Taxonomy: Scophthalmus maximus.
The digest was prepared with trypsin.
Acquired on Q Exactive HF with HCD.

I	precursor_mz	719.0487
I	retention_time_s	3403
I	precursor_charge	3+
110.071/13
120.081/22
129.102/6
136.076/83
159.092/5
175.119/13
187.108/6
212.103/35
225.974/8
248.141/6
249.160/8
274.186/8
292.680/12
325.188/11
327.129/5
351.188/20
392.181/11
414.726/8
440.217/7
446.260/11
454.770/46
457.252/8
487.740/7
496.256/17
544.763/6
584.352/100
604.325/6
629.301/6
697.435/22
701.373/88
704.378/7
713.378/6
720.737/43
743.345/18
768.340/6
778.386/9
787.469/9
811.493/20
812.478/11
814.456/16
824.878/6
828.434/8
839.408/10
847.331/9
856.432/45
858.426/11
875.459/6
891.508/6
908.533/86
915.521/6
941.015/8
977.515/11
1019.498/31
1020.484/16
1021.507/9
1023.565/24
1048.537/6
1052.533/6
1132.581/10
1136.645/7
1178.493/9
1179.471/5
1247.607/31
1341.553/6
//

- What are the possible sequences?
  LGFSHSNIYLDPNLPNVVR (99%)

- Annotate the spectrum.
  584.352 is y5, 908.533 is y8, 136.076 is imm Y, 454.770 is y8^2+, 856.432 is b8, 212.103 is internal-PN, 1019.498 is b9, 1247.607 is b11, 1023.565 is y9, 697.435 is y6, 120.081 is imm F, 743.345 is b7, 110.071 is imm H, 175.119 is y1, 292.680 is y5^2+, 325.188 is internal-PNL, 392.181 is internal-YLD, 446.260 is y8-NH3^2+, 1132.581 is b10, 839.408 is b8-NH3, 274.186 is y2, 828.434 is a8, 440.217 is internal-LDPN, 1136.645 is y10, 713.378 is precursor-NH3^3+, 891.508 is y8-NH3, 629.301 is b6, 327.129 is internal-DPN

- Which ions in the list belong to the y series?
  y1, y2, y5, y6, y8, y9 and y10.

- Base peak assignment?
  The peak at m/z 584.352 is y5: the last 5 residues (PNVVR), charge 1+.

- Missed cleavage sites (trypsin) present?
  Count: 0.

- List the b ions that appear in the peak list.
  b6, b7, b8, b9, b10 and b11.